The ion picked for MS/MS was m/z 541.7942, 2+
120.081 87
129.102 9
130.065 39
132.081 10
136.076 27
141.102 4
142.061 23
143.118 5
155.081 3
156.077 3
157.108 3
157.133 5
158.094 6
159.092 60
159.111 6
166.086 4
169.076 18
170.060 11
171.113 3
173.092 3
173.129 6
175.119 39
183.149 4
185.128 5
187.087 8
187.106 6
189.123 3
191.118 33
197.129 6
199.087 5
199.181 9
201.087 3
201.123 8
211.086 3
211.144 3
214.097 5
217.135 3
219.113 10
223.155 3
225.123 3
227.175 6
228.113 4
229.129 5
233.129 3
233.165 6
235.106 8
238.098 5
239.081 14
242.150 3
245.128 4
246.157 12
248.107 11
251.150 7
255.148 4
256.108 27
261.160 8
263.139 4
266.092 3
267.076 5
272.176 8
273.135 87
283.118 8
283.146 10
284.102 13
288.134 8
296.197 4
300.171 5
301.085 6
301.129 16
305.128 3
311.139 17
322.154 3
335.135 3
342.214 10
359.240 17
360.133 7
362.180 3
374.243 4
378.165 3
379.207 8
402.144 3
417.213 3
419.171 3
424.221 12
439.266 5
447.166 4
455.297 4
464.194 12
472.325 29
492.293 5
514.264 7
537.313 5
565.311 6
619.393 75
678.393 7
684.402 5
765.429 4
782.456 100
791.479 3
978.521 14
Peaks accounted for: 175.12 y1 | 246.16 y2 | 359.24 y3 | 472.33 y4 | 619.39 y5 | 782.46 y6 | 301.13 b2 | 464.19 b3 | 157.11 y1-H2O | 158.09 y1-NH3 | 229.13 y2-NH3 | 342.21 y3-NH3 | 455.30 y4-NH3 | 765.43 y6-NH3 | 283.12 b2-H2O | 284.10 b2-NH3 | 447.17 b3-NH3 | 273.14 a2 | 157.13 internal LA-CO | 185.13 internal LA | 199.18 internal LL-CO | 227.18 internal LL | 233.17 internal FL-CO | 261.16 internal FL | 283.15 internal YF-CO | 311.14 internal YF | 374.24 internal FLL | 424.22 internal YFL | 120.08 imm. F | 136.08 imm. Y | 159.09 imm. W
Assignment: NWYFLLAR (confidence 0.99)
PTMs: none
Molecular formula: C54H75N13O11
Precursor error: +2.7 ppm
Share of listed intensity explained: 59%
Backbone bonds with an ion: 6 of 7
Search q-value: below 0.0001
Organism: Mus musculus
Neutral mass: 1081.574 Da

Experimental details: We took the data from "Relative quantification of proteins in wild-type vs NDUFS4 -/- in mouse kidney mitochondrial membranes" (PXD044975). Sample species: Mus musculus. Recorded for this sample: material: kidney mitochondrial membranes; genotype: wild type; health: healthy; time: age 4-5 weeks. Peptides were produced with trypsin as the protease. MS/MS on Q Exactive HF, fragmentation by HCD.